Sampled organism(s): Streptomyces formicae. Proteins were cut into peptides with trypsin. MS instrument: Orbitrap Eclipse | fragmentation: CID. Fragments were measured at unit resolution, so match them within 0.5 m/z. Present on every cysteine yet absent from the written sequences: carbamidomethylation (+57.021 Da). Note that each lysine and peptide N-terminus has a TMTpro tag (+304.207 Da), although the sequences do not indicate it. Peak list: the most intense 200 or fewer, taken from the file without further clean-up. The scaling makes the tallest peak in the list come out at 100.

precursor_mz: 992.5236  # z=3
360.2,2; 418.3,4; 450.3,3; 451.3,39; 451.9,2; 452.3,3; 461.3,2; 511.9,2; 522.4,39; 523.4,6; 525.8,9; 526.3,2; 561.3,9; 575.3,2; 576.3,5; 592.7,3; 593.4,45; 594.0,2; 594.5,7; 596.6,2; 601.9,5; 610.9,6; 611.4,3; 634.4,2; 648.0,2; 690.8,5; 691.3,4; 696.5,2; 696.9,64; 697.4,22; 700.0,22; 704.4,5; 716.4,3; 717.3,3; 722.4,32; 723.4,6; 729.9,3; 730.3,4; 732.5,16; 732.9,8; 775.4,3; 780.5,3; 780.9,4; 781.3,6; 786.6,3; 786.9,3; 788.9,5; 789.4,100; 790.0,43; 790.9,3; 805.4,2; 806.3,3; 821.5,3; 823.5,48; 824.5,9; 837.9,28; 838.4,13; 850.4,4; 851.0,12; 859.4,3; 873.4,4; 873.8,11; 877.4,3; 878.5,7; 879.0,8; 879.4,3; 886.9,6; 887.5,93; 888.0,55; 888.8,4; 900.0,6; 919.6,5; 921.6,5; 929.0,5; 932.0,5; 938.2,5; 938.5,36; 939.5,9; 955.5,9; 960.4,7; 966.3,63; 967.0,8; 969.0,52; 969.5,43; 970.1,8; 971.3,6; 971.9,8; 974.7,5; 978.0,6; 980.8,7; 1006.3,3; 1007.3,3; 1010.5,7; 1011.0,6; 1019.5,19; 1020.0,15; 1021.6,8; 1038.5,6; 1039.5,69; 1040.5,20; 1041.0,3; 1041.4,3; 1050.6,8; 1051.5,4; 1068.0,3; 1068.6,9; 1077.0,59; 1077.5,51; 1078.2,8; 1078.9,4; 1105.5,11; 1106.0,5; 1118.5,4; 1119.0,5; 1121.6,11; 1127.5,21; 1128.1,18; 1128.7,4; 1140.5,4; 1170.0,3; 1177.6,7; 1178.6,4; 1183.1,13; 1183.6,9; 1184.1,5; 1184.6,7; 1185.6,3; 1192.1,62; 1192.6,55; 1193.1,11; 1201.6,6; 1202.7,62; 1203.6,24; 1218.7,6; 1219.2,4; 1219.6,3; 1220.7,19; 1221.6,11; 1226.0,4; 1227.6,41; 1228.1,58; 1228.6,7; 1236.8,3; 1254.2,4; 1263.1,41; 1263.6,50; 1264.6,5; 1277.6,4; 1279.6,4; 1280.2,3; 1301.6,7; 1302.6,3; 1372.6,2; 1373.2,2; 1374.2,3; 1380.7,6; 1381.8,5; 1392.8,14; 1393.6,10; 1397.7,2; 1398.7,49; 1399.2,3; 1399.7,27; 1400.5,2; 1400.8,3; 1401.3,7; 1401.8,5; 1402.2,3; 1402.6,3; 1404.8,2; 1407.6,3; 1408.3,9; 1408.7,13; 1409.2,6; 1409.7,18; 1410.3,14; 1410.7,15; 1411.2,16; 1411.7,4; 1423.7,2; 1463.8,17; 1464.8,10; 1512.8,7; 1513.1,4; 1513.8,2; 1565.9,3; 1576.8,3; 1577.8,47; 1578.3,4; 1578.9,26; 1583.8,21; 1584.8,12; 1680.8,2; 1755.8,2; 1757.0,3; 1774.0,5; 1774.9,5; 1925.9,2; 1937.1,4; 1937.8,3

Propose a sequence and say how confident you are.
* IREFAEAVGDANPVYTDTEAAK - 0.99

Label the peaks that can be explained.
ion	m/z
b1	418.3
y1	451.3
y2	522.4
y2 isotope	523.4
b6++	525.8
b7++	561.3
y3-NH3	576.3
y3	593.4
b10++	696.9
y10++	700.0
y4-H2O	704.4
y4	722.4
b11++	732.5
b12++	789.4
y5	823.5
y5 isotope	824.5
b13++	837.9
b14++	887.5
b5	921.6
y6	938.5
y6 isotope	939.5
b15++	969.0
y7-H2O	1021.6
y7	1039.5
y7 isotope	1040.5
b6	1050.6
b6 isotope	1051.5
b17++	1077.0
b7	1121.6
b18++	1127.5
b19-H2O++	1183.1
b19++	1192.1
y20++	1201.6
y8	1202.7
y8 isotope	1203.6
b8	1220.7
b8 isotope	1221.6
b20++	1228.1
b21++	1263.1
b9	1277.6
y21++	1279.6
y9	1301.6
y9 isotope	1302.6
y10-H2O	1380.7
b10	1392.8
b10 isotope	1393.6
y10	1398.7
b11	1463.8
b11 isotope	1464.8
y11	1512.8
b12	1577.8
y12	1583.8
y12 isotope	1584.8
y14	1755.8
b14	1774.0
b14 isotope	1774.9
y16	1925.9
b15	1937.1

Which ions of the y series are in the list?
y1, y2, y3, y4, y5, y6, y7, y8, y9, y10, y11, y12, y14, y16, y20 and y21.

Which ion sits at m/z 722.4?
The m/z 722.4 peak is y4, meaning the last 4 residues (EAAK), charge 1+.